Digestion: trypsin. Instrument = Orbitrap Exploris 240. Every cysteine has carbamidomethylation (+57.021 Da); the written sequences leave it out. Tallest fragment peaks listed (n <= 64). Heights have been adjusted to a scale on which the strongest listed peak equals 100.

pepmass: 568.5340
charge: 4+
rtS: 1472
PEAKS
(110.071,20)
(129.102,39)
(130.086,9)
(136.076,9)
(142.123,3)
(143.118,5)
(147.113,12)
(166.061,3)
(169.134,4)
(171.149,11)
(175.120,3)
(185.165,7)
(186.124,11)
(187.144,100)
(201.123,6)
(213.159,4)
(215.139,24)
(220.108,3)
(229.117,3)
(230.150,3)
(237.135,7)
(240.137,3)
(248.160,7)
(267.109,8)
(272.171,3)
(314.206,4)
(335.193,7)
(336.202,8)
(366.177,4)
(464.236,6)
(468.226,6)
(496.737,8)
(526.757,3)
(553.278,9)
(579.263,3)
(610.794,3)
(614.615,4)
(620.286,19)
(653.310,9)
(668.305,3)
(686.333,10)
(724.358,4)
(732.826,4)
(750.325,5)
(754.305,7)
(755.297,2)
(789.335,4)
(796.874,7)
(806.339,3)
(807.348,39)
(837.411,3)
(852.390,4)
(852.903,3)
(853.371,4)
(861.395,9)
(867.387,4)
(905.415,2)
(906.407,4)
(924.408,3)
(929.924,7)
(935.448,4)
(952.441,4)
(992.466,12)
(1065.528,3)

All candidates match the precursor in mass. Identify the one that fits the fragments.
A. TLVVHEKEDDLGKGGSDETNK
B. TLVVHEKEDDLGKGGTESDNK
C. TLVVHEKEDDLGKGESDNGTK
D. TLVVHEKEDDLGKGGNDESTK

D
For the b and y ions, the match counts are 19 for A, 19 for B, 20 for C and 23 for D.

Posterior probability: 0.99
What each peak is: 110.071 is Imm-H; 129.102 is y1-H2O; 130.086 is y1-NH3; 147.113 is y1; 185.165 is internal LV-CO; 186.124 is internal GK; 187.144 is a2; 201.123 is internal DL-CO; 213.159 is internal LV; 215.139 is b2; 229.117 is internal DL; 230.150 is y2-H2O; 237.135 is internal VH; 248.160 is y2; 267.109 is internal HE; 314.206 is b3; 335.193 is y3; 336.202 is internal VVH; 366.177 is internal VHE; 464.236 is y4; 468.226 is y9 2+; 496.737 is y10 2+; 553.278 is y11 2+; 579.263 is y5; 610.794 is y12 2+; 620.286 is y17 3+; 653.310 is y18 3+; 668.305 is y13 2+; 686.333 is y19 3+; 732.826 is y14 2+; 750.325 is y7; 789.335 is y8-H2O; 796.874 is y15 2+; 807.348 is y8; 852.390 is y16-H2O 2+; 861.395 is y16 2+; 929.924 is y17 2+; 935.448 is y9; 992.466 is y10